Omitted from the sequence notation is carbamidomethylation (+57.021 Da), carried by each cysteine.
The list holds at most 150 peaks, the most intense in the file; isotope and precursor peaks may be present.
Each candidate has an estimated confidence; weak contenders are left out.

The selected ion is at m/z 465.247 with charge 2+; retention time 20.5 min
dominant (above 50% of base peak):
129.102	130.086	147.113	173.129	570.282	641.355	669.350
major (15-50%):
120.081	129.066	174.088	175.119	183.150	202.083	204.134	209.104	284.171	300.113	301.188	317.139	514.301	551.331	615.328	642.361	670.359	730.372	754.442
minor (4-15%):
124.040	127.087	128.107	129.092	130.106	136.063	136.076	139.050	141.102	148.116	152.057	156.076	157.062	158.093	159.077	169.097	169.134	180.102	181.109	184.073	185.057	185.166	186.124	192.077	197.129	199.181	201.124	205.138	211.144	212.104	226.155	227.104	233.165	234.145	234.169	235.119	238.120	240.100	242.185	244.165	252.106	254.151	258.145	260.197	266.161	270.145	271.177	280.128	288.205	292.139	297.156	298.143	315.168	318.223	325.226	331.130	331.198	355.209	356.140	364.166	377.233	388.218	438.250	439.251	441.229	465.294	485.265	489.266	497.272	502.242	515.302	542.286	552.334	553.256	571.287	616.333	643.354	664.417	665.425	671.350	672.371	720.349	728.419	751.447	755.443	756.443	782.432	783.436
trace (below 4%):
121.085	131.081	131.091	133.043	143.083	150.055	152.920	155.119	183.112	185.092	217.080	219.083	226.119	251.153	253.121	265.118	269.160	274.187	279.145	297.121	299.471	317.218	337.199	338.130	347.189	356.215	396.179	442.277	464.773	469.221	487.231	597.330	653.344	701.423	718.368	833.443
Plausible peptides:
1. NSLLM(ox)AHK - 0.99
Modifications: oxidation on M5 | Residues the ladder does not order: N1-S2
Explained peaks:
- 129.10: y1-18
- 147.11: y1
- 130.09: y1-17
- 174.09: a2
- 615.33: y5
- 551.33: y5-64
- 284.17: y2
- 202.08: b2
- 502.24: y4
- 266.16: y2-18
- 355.21: y3
- 664.42: y6-64
- 616.33: y5 13C
- 356.14: M(ox)AH internal
- 552.33: y5-64 13C
- 315.17: b3
- 297.16: b3-18
- 665.43: y6-64 13C
- 751.45: y7-64
- 148.12: y1 13C
- 298.14: b3-17
- 728.42: y6
- 185.06: b2-17
- 184.07: b2-18
- 130.11: y1-18 13C
- 337.20: y3-18
- 356.22: y3 13C
- 131.09: y1-17 13C
- 469.22: LM(ox)AH internal

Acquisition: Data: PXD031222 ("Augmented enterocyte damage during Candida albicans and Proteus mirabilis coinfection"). Species listed for the study: Candida albicans and Proteus mirabilis HI4320. The sample: strain: HI4320; medium: KBM cell culture medium; treatment: none (unconditioned medium); time: 5 h. Protein digestion was performed with trypsin. Spectrometer: Q Exactive HF.